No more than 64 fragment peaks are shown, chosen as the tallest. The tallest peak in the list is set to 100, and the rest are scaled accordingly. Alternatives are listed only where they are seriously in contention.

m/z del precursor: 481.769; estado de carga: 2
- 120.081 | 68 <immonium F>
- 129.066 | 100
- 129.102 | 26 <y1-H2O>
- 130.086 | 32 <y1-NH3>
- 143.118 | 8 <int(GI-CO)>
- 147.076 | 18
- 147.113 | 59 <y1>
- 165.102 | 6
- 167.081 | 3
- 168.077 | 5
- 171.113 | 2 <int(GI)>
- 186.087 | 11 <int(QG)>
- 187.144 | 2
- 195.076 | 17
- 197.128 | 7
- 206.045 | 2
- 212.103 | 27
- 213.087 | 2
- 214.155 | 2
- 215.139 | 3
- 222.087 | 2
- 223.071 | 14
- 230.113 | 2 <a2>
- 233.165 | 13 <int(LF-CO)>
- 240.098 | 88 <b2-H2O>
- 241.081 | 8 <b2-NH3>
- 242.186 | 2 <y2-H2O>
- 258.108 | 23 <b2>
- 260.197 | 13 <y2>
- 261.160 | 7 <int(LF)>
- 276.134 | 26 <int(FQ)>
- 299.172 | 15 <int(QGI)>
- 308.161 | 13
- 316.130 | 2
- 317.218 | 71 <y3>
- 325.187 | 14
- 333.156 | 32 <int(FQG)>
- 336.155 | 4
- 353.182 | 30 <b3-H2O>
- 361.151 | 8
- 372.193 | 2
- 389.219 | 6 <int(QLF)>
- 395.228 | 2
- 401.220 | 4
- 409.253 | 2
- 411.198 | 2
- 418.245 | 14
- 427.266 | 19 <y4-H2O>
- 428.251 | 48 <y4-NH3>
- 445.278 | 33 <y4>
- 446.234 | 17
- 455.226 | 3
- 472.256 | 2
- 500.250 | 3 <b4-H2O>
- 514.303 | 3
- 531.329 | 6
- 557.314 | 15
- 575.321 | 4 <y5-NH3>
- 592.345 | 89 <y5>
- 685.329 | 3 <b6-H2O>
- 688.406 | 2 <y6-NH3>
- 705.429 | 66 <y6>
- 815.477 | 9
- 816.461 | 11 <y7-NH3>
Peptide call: EQLFQGIK (99%)
Mods: none
Share of listed intensity explained: 71%
Backbone bonds with an ion: 6 of 7
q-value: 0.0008
Measured neutral mass: 961.523 Da
Order not fixed by the main ion series: E1-Q2

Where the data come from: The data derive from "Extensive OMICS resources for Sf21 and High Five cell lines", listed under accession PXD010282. The study covers Spodoptera frugiperda and Trichoplusia ni. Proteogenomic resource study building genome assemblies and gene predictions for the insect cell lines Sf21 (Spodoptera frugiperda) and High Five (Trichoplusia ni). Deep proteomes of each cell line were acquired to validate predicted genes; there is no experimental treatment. Digestion: trypsin. Peaks come from MaxQuant's processed lists, in which most multiply charged fragments are given as 1+.